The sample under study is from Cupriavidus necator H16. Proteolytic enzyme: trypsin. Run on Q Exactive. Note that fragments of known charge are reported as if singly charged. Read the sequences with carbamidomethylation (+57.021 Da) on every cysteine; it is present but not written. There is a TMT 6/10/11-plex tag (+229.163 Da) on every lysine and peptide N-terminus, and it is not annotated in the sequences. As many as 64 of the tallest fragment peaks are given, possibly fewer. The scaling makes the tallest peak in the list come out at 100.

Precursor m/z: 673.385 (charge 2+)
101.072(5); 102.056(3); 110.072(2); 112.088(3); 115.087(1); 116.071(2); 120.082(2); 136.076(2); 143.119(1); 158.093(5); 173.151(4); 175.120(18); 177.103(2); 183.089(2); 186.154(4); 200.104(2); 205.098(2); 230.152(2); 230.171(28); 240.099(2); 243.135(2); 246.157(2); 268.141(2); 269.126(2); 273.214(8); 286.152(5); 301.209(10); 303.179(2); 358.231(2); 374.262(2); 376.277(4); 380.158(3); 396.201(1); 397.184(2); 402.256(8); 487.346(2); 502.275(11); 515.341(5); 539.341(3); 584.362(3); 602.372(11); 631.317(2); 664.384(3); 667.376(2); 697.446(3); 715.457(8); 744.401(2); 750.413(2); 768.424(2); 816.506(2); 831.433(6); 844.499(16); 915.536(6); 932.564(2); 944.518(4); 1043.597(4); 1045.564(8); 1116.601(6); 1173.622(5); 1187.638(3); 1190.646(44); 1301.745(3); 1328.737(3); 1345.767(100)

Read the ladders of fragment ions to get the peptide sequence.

A precursor at m/z 673.385 with charge 2+ means a neutral mass of 1344.755 Da.

Stepping through the y ions from the C-terminus, beginning from water plus a proton (19.018):
y1 175.120: +156.102 = R
y2 303.179: +128.059 = Q
y4 502.275: +199.096 = possibly A + Q (order not shown)
y5 631.317: +129.042 = E
y6 744.401: +113.084 = L/I
y7 831.433: +87.032 = S
y8 944.518: +113.085 = L/I
y9 1045.564: +101.046 = T
Mass difference, last y ion to MH+: 300.20 = A with the terminal +229.16

Take a proton (1.007) as the start and read the b series from the N-terminus:
b1 301.209: +300.202 = A with the terminal +229.16
b2 402.256: +101.047 = T
b3 515.341: +113.085 = L/I
b4 602.372: +87.031 = S
b5 715.457: +113.085 = L/I
b6 844.499: +129.042 = E
b7 915.536: +71.037 = A
b8 1043.597: +128.061 = Q
Subtracting water and the last b ion from MH+: 284.16 = possibly Q + R (order not shown)

For the matched peptide, ATLSLEAQQR, the calculated mass is 1344.756 Da. These steps cannot tell L from I.

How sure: 99%
What each peak is: 175.120 [y1] | 303.179 [y2] | 502.275 [y4] | 631.317 [y5] | 744.401 [y6] | 831.433 [y7] | 944.518 [y8] | 1045.564 [y9] | 301.209 [b1] | 402.256 [b2] | 515.341 [b3] | 602.372 [b4] | 715.457 [b5] | 844.499 [b6] | 915.536 [b7] | 1043.597 [b8] | 158.093 [y1-NH3] | 286.152 [y2-NH3] | 584.362 [b4-H2O] | 697.446 [b5-H2O] | 273.214 [a1] | 374.262 [a2] | 487.346 [a3] | 816.506 [a6] | 664.384 [p-H2O^2] | 1345.767 [p] | 101.072 [imm(Q)] | 102.056 [imm(E)] | 112.088 [imm(R-NH3)] | 230.171 [cleaved tag]